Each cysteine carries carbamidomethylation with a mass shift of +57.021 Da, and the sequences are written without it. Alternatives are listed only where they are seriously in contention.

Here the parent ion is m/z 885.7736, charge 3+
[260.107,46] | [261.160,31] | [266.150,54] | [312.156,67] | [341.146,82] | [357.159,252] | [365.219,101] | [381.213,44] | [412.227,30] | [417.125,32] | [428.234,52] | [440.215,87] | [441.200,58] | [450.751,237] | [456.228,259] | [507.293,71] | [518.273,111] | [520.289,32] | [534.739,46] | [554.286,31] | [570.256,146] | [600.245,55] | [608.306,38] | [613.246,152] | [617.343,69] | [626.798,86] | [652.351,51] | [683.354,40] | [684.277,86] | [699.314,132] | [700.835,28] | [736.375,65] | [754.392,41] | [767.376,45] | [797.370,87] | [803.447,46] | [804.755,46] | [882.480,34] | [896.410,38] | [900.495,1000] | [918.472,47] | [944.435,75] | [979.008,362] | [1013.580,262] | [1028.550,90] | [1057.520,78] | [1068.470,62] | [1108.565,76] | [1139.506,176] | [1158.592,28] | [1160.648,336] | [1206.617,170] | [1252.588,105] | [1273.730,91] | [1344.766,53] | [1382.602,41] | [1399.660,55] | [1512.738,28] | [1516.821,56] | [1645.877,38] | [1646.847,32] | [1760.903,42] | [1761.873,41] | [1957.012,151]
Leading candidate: DQPVCVPVDEGDALFLPSVVHYAK, 99%
Theoretical neutral mass: 2654.3050 Da
Cleavages seen: 16 of 23
Protein: Chaperone protein HscA homolog (hscA, Q1D2G2)
Protein positions: 37-60
Precursor neutral mass: 2654.299 Da
Labelled peaks:
m/z 260.107: int(VC)
m/z 261.160: int(LF)
m/z 312.156: int(PVD)
m/z 341.146: b3
m/z 357.159: int(PVC)
m/z 381.213: y3
m/z 417.125: int(DEGD)
m/z 440.215: b4
m/z 441.200: int(PVDE)
m/z 450.751: y8 2+
m/z 456.228: int(PVCV)
m/z 507.293: y9 2+
m/z 518.273: y4
m/z 520.289: int(PSVVH)
m/z 600.245: b5
m/z 613.246: int(PVDEGD)
m/z 617.343: y5
m/z 652.351: int(PVCVPV)
m/z 683.354: int(PSVVHY)
m/z 699.314: b6
m/z 803.447: y7
m/z 882.480: y8-H2O
m/z 900.495: y8
m/z 979.008: y18 2+
m/z 1013.580: y9
m/z 1028.550: y19 2+
m/z 1108.565: y20 2+
m/z 1139.506: b10
m/z 1160.648: y10
m/z 1206.617: y22 2+
m/z 1273.730: y11
m/z 1344.766: y12
m/z 1382.602: b13
m/z 1516.821: y14
m/z 1760.903: y16
m/z 1957.012: y18

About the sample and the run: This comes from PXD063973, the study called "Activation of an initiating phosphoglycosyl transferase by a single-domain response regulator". The sample under study is from Myxococcus xanthus DK 1622. Sample conditions: strain: DK1622 background; material: cells. Proteins were cut into peptides with trypsin. MS/MS on Orbitrap Exploris 480, fragmentation by HCD.